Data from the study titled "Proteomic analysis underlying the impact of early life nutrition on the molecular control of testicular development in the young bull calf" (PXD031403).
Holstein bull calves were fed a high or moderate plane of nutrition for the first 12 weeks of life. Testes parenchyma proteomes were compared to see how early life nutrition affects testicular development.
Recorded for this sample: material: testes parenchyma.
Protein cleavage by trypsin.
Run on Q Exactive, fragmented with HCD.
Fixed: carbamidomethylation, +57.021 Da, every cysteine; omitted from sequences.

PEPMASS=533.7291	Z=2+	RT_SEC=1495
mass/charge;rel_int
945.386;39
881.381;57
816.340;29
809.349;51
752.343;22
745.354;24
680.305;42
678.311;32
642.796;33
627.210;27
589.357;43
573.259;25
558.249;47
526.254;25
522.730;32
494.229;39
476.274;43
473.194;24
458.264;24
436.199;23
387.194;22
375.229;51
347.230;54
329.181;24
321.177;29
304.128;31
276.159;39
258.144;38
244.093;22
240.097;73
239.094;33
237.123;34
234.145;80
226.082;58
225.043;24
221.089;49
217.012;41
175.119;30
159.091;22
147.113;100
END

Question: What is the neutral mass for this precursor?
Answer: Applying (m/z − 1.00728) × 2 yields 1065.444 Da.

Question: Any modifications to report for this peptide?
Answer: Yes - oxidation on M5.

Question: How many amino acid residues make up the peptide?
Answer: The peptide is 8 residues long.

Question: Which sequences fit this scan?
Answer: EQEWM(ox)EAK
Assignment confidence: confident, 99%

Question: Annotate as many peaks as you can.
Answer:
147.113  y1
240.097  b2-H2O
809.349  y6
680.305  y5
494.229  y4
745.354  y6-CH4SO
329.181  y3-H2O
159.091  immonium W
Apparently also in the isolation window: YGTYAVENEHM(ox)NR/3 at m/z 533.90, with y1 175.119, y3 436.199, y4 573.259, y6 816.340, y7 945.386